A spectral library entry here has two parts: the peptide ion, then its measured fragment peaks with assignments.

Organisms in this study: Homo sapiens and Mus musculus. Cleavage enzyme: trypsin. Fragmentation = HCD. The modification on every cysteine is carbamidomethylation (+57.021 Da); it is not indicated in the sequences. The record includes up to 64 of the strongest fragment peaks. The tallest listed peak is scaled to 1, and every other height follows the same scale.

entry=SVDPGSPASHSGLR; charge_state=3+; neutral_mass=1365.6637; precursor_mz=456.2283
110.072[0.06] "imm(H)"
113.071[0.09]
120.080[0.05]
129.102[0.42]
130.087[0.12]
141.066[0.13]
146.744[0.04]
147.112[0.24]
155.082[0.14] "internal PG"
157.098[0.08] "internal SP-CO"
158.092[0.33] "y1-NH3"
159.113[1.00] "a2"
175.119[0.12] "y1"
185.092[0.23] "internal SP"
186.087[0.10]
187.108[0.29] "b2"
196.145[0.05]
197.130[0.09]
199.180[0.05]
213.087[0.07] "internal DP"
224.141[0.08]
242.115[0.11] "internal PGS"
242.152[0.05]
262.142[0.09]
275.208[0.07]
308.163[0.10]
319.170[0.06]
343.179[0.06]
344.719[0.09]
355.855[0.15] "y11 3+"
357.142[0.08] "internal DPGS"
375.226[0.06]
376.225[0.06]
376.667[0.04]
385.676[0.06]
412.721[0.36] "y8 2+"
432.256[0.07] "y4"
447.234[0.08] "y9-H2O 2+"
447.742[0.06]
484.750[0.07] "y10 2+"
502.331[0.08]
524.277[0.08] "y11-H2O 2+"
533.274[0.24] "y11 2+"
569.318[0.06] "y5"
589.365[0.23]
615.322[0.29]
637.369[0.06]
638.291[0.06]
651.289[0.08]
656.351[0.12] "y6"
661.323[0.08]
685.349[0.12]
688.433[0.13]
724.319[0.06]
725.319[0.14]
726.306[0.10]
727.362[0.06]
728.399[0.08]
796.363[0.05]
824.437[0.46] "y8"
911.461[0.05] "y9"
968.485[0.15] "y10"
1044.161[0.04]
END
Probability correct: 99%